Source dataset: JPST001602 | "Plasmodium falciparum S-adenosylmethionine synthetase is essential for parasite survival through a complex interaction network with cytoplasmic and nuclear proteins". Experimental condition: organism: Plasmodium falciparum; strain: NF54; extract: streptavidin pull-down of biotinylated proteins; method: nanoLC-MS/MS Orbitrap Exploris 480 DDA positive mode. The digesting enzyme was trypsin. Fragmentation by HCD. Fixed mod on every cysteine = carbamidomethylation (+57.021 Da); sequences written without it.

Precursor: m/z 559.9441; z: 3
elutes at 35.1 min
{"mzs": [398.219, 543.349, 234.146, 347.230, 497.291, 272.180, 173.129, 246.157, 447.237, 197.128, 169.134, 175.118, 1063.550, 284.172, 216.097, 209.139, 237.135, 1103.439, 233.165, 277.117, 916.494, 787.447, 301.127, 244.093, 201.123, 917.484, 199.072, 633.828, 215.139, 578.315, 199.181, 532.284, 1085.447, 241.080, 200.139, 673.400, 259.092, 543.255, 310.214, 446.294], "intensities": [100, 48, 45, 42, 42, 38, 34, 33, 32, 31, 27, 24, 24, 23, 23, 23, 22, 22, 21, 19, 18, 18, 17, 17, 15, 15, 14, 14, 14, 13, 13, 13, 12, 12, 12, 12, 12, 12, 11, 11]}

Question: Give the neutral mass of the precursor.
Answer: Multiplying (m/z − 1.00728) by 3 gives a neutral mass of 1676.810 Da.

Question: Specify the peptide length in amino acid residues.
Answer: 13 residues in total.

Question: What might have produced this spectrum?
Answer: NEEELFENLIYHK (0.99)

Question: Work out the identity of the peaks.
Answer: 284.172 = y2 +HK; 447.237 = y3 +Y; 673.400 = y5 +LI; 787.447 = y6 +N; 916.494 = y7 +E; 1063.550 = y8 +F; 532.284 = y8(2+); 244.093 = b2 +NE; 216.097 = a2

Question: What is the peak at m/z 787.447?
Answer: The ion y6 gives the peak at m/z 787.447; it corresponds to the last 6 residues (NLIYHK), charge 1+.